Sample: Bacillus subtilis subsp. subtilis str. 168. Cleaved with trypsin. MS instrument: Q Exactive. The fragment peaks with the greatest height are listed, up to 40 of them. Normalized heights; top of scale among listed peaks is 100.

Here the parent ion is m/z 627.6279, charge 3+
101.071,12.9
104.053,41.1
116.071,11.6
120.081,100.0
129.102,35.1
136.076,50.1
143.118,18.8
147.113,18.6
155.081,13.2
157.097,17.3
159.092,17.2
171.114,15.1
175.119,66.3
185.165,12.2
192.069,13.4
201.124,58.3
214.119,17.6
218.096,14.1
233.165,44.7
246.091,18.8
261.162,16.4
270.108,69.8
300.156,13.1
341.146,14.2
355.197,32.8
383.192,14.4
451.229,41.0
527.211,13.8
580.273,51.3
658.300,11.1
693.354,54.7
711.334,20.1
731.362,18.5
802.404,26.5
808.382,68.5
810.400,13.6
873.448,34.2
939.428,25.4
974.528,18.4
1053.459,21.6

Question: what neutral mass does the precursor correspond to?
The expression (m/z − 1.00728) × 3 evaluates to 1879.862 Da.

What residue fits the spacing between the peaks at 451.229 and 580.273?
Gap 129.044: glutamate (E), residue mass 129.043.

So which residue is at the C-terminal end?
Arginine, symbol R.

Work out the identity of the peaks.
101.071 (a2), 104.053 (imm M), 120.081 (imm F), 143.118 (int AV-CO), 171.114 (int AV), 175.119 (y1), 214.119 (int VN), 218.096 (int NM-CO), 246.091 (int NM), 300.156 (int DAL), 341.146 (b4-H2O), 451.229 (y3), 527.211 (b6-H2O), 580.273 (y4), 658.300 (b7), 693.354 (y5), 711.334 (b8-H2O), 808.382 (y6), 810.400 (b9-H2O), 939.428 (y7), 1053.459 (y8)

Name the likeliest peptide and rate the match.
AGTEDALAVNMDLEFER
Assignment confidence: confident, 99%
Next best: -

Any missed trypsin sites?
No.

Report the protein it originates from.
Aconitate hydratase A (citB, P09339), residues 143 to 159.

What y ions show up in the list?
y1, y3, y4, y5, y6, y7 and y8.